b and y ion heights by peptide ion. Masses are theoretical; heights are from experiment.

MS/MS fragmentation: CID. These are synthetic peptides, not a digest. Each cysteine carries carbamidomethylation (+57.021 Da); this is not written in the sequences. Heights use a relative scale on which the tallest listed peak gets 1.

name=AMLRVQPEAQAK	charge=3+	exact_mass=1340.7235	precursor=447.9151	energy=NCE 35
# Mass|I|ion
203.085|0.06|b2
322.174|0.13|y6++
350.202|0.26|b6++
386.203|0.01|y7++
417.246|0.03|y4
435.738|0.09|y8++
463.250|0.02|b8++
472.270|0.01|b4
498.768|0.01|b9++
513.788|0.06|y9++
562.798|0.03|b10++
570.330|1.00|y10++
598.316|0.02|b11++
635.850|0.05|y11++
643.341|0.20|y6
699.397|0.06|b6

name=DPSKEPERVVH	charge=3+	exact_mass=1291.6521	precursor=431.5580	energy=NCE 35
# Mass|I|ion
156.077|0.22|y1
368.709|0.78|y6++
497.277|0.44|y8++
540.793|1.00|y9++
569.299|0.33|b10++
589.320|0.11|y10++

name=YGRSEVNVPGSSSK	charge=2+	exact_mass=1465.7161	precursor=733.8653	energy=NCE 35
# Mass|I|ion
234.145|0.02|y2
321.177|0.03|y3
377.193|0.03|b3
408.209|0.03|y4
453.227|0.01|b8++
465.230|0.03|y5
530.265|0.01|b10++
562.283|0.94|y6
593.268|0.08|b5
652.334|0.02|y13++
660.813|0.01|b13++
661.352|0.07|y7
692.336|0.07|b6
775.394|0.05|y8
806.379|0.15|b7
874.463|0.05|y9
905.448|1.00|b8
1002.500|0.03|b9
1003.505|0.02|y10
1059.522|0.04|b10
1090.537|0.04|y11
1146.554|0.05|b11
1233.586|0.04|b12
1320.618|0.04|b13

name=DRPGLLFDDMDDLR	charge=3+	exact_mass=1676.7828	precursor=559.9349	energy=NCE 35
# Mass|I|ion
175.119|0.06|y1
185.098|0.02|b3++
213.608|0.01|b4++
270.150|0.02|b5++
272.135|0.12|b2
288.203|0.15|y2
325.152|0.07|y5++
326.692|0.18|b6++
369.188|0.01|b3
382.666|0.09|y6++
400.227|0.63|b7++
403.230|0.16|y3
426.210|0.04|b4
440.179|0.29|y7++
457.740|0.38|b8++
513.714|1.00|y8++
515.254|0.41|b9++
518.257|0.69|y4
539.294|0.36|b5
570.255|0.14|y9++
580.774|0.46|b10++
626.798|0.02|y10++
638.287|0.20|b11++
649.297|0.30|y5
652.378|0.80|b6
655.308|0.01|y11++
695.801|0.13|b12++
703.835|0.32|y12++
752.343|0.09|b13++
764.324|0.40|y6
799.446|0.21|b7
879.351|0.54|y7
914.473|0.07|b8
1026.420|0.14|y8
1029.500|0.06|b9

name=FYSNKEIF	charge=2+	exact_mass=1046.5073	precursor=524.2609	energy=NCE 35
# Mass|I|ion
166.086|0.32|y1
279.170|0.07|y2
311.139|0.28|b2
369.195|0.01|y6++
385.179|0.03|b6++
398.171|0.05|b3
441.721|0.29|b7++
450.727|0.39|y7++
512.214|0.03|b4
536.308|0.02|y4
640.309|0.03|b5
650.351|0.05|y5
737.383|0.73|y6
769.352|0.17|b6
882.436|1.00|b7
900.446|0.04|y7